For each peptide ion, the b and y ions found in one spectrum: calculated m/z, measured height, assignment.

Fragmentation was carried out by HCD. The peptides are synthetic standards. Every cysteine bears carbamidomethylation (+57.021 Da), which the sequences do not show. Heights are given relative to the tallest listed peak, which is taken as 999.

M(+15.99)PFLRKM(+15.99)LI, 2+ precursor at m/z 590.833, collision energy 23
picco 132.102 int. 27 <y1>;
picco 245.095 int. 156 <b2>;
picco 245.186 int. 101 <y2>;
picco 392.164 int. 141 <b3>;
picco 392.221 int. 120 <y3>;
picco 505.248 int. 114 <b4>;
picco 517.315 int. 160 <y8^2>;
picco 520.316 int. 69 <y4>;
picco 525.285 int. 999 <b8^2>;
picco 661.349 int. 64 <b5>;
picco 676.417 int. 132 <y5>;
picco 936.570 int. 237 <y7>;
picco 1033.623 int. 209 <y8>

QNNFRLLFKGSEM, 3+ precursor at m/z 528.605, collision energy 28
picco 150.058 int. 999 <y1>;
picco 243.109 int. 112 <b2>;
picco 279.101 int. 55 <y2>;
picco 387.206 int. 155 <b6^2>;
picco 406.205 int. 78 <y7^2>;
picco 540.797 int. 310 <y9^2>;
picco 551.249 int. 165 <y5>;
picco 614.331 int. 370 <y10^2>;
picco 671.353 int. 821 <y11^2>;
picco 698.318 int. 880 <y6>;
picco 717.878 int. 117 <b12^2>;
picco 728.374 int. 614 <y12^2>;
picco 811.402 int. 209 <y7>;
picco 924.486 int. 276 <y8>;
picco 1033.558 int. 56 <b8>

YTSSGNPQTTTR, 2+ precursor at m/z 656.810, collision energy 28
picco 175.119 int. 37 <y1>;
picco 265.118 int. 414 <b2>;
picco 276.167 int. 48 <y2>;
picco 352.190 int. 70 <y6^2>;
picco 377.214 int. 102 <y3>;
picco 478.262 int. 92 <y4>;
picco 496.204 int. 25 <b5>;
picco 524.755 int. 175 <y10^2>;
picco 575.278 int. 82 <y11^2>;
picco 606.321 int. 38 <y5>;
picco 610.247 int. 120 <b6>;
picco 703.373 int. 999 <y6>;
picco 817.416 int. 178 <y7>;
picco 874.438 int. 260 <y8>;
picco 961.470 int. 233 <y9>;
picco 1048.502 int. 695 <y10>;
picco 1149.549 int. 48 <y11>

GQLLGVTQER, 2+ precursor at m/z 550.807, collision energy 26
picco 175.119 int. 24 <y1>;
picco 186.087 int. 644 <b2>;
picco 299.171 int. 615 <b3>;
picco 304.162 int. 25 <y2>;
picco 345.182 int. 2 <y6^2>;
picco 401.725 int. 25 <y7^2>;
picco 412.255 int. 91 <b4>;
picco 432.220 int. 44 <y3>;
picco 458.267 int. 80 <y8^2>;
picco 469.277 int. 21 <b5>;
picco 522.296 int. 5 <y9^2>;
picco 533.268 int. 267 <y4>;
picco 568.345 int. 27 <b6>;
picco 632.336 int. 109 <y5>;
picco 669.393 int. 5 <b7>;
picco 689.358 int. 999 <y6>;
picco 797.452 int. 3 <b8>;
picco 802.442 int. 505 <y7>;
picco 915.526 int. 273 <y8>;
picco 926.494 int. 3 <b9>

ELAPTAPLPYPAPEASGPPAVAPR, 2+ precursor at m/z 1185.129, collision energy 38
picco 175.119 int. 103 <y1>;
picco 243.134 int. 140 <b2>;
picco 272.172 int. 130 <y2>;
picco 314.171 int. 67 <b3>;
picco 343.209 int. 105 <y3>;
picco 411.224 int. 89 <b4>;
picco 512.271 int. 52 <b5>;
picco 574.807 int. 186 <y12^2>;
picco 583.309 int. 74 <b6>;
picco 707.420 int. 163 <y7>;
picco 764.441 int. 121 <y8>;
picco 851.473 int. 170 <y9>;
picco 922.510 int. 217 <y10>;
picco 1051.553 int. 86 <y11>;
picco 1148.606 int. 476 <y12>;
picco 1219.643 int. 115 <y13>;
picco 1316.696 int. 789 <y14>;
picco 1318.704 int. 50 <b13>;
picco 1479.759 int. 141 <y15>;
picco 1576.812 int. 999 <y16>;
picco 1689.896 int. 124 <y17>;
picco 1786.949 int. 399 <y18>

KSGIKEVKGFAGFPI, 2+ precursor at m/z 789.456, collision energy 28
picco 216.134 int. 10 <b2>;
picco 229.155 int. 999 <y2>;
picco 376.223 int. 54 <y3>;
picco 386.240 int. 37 <b4>;
picco 504.282 int. 16 <y5>;
picco 514.335 int. 35 <b5>;
picco 537.819 int. 28 <b10^2>;
picco 573.338 int. 39 <b11^2>;
picco 601.848 int. 29 <b12^2>;
picco 643.377 int. 28 <b6>;
picco 675.382 int. 737 <b13^2>;
picco 681.893 int. 11 <y13^2>;
picco 723.909 int. 118 <b14^2>;
picco 725.409 int. 74 <y14^2>;
picco 742.446 int. 75 <b7>;
picco 836.466 int. 45 <y8>;
picco 870.541 int. 45 <b8>;
picco 935.535 int. 25 <y9>;
picco 1064.578 int. 24 <y10>;
picco 1074.631 int. 47 <b10>;
picco 1145.668 int. 66 <b11>;
picco 1192.672 int. 45 <y11>;
picco 1202.689 int. 55 <b12>;
picco 1349.758 int. 486 <b13>

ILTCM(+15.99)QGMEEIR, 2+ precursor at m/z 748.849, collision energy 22
picco 175.119 int. 80 <y1>;
picco 227.175 int. 144 <b2>;
picco 288.203 int. 75 <y2>;
picco 328.223 int. 54 <b3>;
picco 417.246 int. 52 <y3>;
picco 488.254 int. 21 <b4>;
picco 505.226 int. 17 <y8^2>;
picco 546.288 int. 77 <y4>;
picco 585.241 int. 188 <y9^2>;
picco 635.289 int. 35 <b5>;
picco 635.765 int. 999 <y10^2>;
picco 677.329 int. 35 <y5>;
picco 692.307 int. 200 <y11^2>;
picco 734.350 int. 174 <y6>;
picco 763.348 int. 54 <b6>;
picco 820.369 int. 11 <b7>;
picco 862.409 int. 106 <y7>;
picco 951.410 int. 31 <b8>;
picco 1009.444 int. 126 <y8>;
picco 1080.452 int. 27 <b9>;
picco 1169.475 int. 130 <y9>;
picco 1209.495 int. 48 <b10>;
picco 1270.522 int. 264 <y10>;
picco 1322.579 int. 41 <b11>;
picco 1383.607 int. 10 <y11>

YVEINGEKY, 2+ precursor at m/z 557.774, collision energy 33
picco 182.081 int. 999 <y1>;
picco 263.139 int. 309 <b2>;
picco 310.176 int. 230 <y2>;
picco 392.182 int. 116 <b3>;
picco 439.219 int. 22 <y3>;
picco 496.240 int. 94 <y4>;
picco 610.283 int. 185 <y5>;
picco 723.367 int. 167 <y6>;
picco 852.410 int. 623 <y7>;
picco 951.478 int. 144 <y8>

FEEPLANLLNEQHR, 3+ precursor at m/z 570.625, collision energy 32
picco 156.593 int. 4 <y2^2>;
picco 175.119 int. 162 <y1>;
picco 220.622 int. 2 <y3^2>;
picco 277.118 int. 999 <b2>;
picco 285.143 int. 4 <y4^2>;
picco 312.178 int. 150 <y2>;
picco 342.165 int. 37 <y5^2>;
picco 398.707 int. 63 <y6^2>;
picco 406.161 int. 134 <b3>;
picco 440.236 int. 163 <y3>;
picco 455.249 int. 62 <y7^2>;
picco 503.214 int. 12 <b4>;
picco 512.270 int. 124 <y8^2>;
picco 547.789 int. 280 <y9^2>;
picco 569.279 int. 155 <y4>;
picco 604.331 int. 135 <y10^2>;
picco 616.298 int. 26 <b5>;
picco 652.857 int. 789 <y11^2>;
picco 683.322 int. 613 <y5>;
picco 687.335 int. 31 <b6>;
picco 717.378 int. 91 <y12^2>;
picco 781.900 int. 28 <y13^2>;
picco 796.406 int. 452 <y6>;
picco 801.378 int. 61 <b7>;
picco 909.490 int. 150 <y7>;
picco 914.462 int. 21 <b8>;
picco 1023.533 int. 217 <y8>;
picco 1094.570 int. 220 <y9>;
picco 1207.654 int. 55 <y10>;
picco 1304.707 int. 14 <y11>

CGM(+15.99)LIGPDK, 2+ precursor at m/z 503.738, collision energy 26
picco 147.113 int. 134 <y1>;
picco 218.059 int. 128 <b2>;
picco 262.140 int. 41 <y2>;
picco 359.193 int. 124 <y3>;
picco 365.095 int. 285 <b3>;
picco 395.212 int. 48 <y7^2>;
picco 416.214 int. 999 <y4>;
picco 423.723 int. 9 <y8^2>;
picco 478.179 int. 309 <b4>;
picco 529.298 int. 330 <y5>;
picco 591.263 int. 200 <b5>;
picco 642.382 int. 249 <y6>;
picco 648.284 int. 47 <b6>;
picco 789.417 int. 182 <y7>;
picco 846.439 int. 138 <y8>;
picco 860.364 int. 16 <b8>

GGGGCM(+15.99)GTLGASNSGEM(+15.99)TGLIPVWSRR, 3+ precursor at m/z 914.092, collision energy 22
picco 115.050 int. 10 <b2>;
picco 172.072 int. 16 <b3>;
picco 175.119 int. 33 <y1>;
picco 229.093 int. 33 <b4>;
picco 302.669 int. 56 <y4^2>;
picco 389.124 int. 128 <b5>;
picco 400.730 int. 999 <y6^2>;
picco 418.252 int. 17 <y3>;
picco 457.272 int. 137 <y7^2>;
picco 536.159 int. 99 <b6>;
picco 542.325 int. 64 <y9^2>;
picco 592.849 int. 31 <y10^2>;
picco 593.181 int. 21 <b7>;
picco 604.331 int. 19 <y4>;
picco 666.366 int. 33 <y11^2>;
picco 694.228 int. 61 <b8>;
picco 759.398 int. 36 <y13^2>;
picco 802.914 int. 43 <y14^2>;
picco 807.312 int. 137 <b9>;
picco 859.936 int. 56 <y15^2>;
picco 903.452 int. 237 <y16^2>;
picco 938.970 int. 83 <y17^2>;
picco 967.481 int. 497 <y18^2>;
picco 1024.023 int. 176 <y19^2>;
picco 1074.547 int. 62 <y20^2>;
picco 1103.058 int. 236 <y21^2>;
picco 1176.575 int. 73 <y22^2>;
picco 1940.815 int. 19 <b21>

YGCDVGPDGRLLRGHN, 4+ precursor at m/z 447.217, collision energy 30
picco 133.061 int. 128 <y1>;
picco 221.092 int. 99 <b2>;
picco 308.182 int. 129 <y8^3>;
picco 327.141 int. 13 <y3>;
picco 378.876 int. 121 <y10^3>;
picco 381.123 int. 45 <b3>;
picco 397.883 int. 187 <y11^3>;
picco 430.906 int. 32 <y12^3>;
picco 433.259 int. 16 <y7^2>;
picco 461.770 int. 296 <y8^2>;
picco 483.242 int. 9 <y4>;
picco 496.150 int. 117 <b4>;
picco 519.284 int. 72 <y9^2>;
picco 522.592 int. 56 <y14^3>;
picco 541.599 int. 15 <y15^3>;
picco 567.810 int. 307 <y10^2>;
picco 595.218 int. 9 <b5>;
picco 596.321 int. 999 <y11^2>;
picco 596.326 int. 999 <y5>;
picco 645.855 int. 341 <y12^2>;
picco 703.368 int. 417 <y13^2>;
picco 709.410 int. 14 <y6>

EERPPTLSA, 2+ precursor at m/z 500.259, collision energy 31
picco 177.087 int. 999 <y2>;
picco 290.171 int. 41 <y3>;
picco 355.677 int. 21 <b6^2>;
picco 412.219 int. 42 <b7^2>;
picco 415.194 int. 202 <b3>;
picco 455.735 int. 58 <b8^2>;
picco 512.246 int. 28 <b4>;
picco 585.324 int. 75 <y6>;
picco 710.347 int. 607 <b6>;
picco 741.425 int. 74 <y7>;
picco 823.431 int. 669 <b7>;
picco 910.463 int. 74 <b8>

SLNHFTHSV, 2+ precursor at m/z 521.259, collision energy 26
picco 118.086 int. 60 <y1>;
picco 201.123 int. 292 <b2>;
picco 205.118 int. 566 <y2>;
picco 315.166 int. 67 <b3>;
picco 342.177 int. 202 <y3>;
picco 364.180 int. 185 <y6^2>;
picco 419.204 int. 980 <b7^2>;
picco 421.201 int. 784 <y7^2>;
picco 443.225 int. 213 <y4>;
picco 452.225 int. 186 <b4>;
picco 462.720 int. 999 <b8^2>;
picco 477.743 int. 107 <y8^2>;
picco 590.293 int. 343 <y5>;
picco 599.294 int. 144 <b5>;
picco 700.341 int. 277 <b6>;
picco 727.352 int. 402 <y6>;
picco 837.400 int. 275 <b7>;
picco 841.395 int. 509 <y7>;
picco 924.432 int. 47 <b8>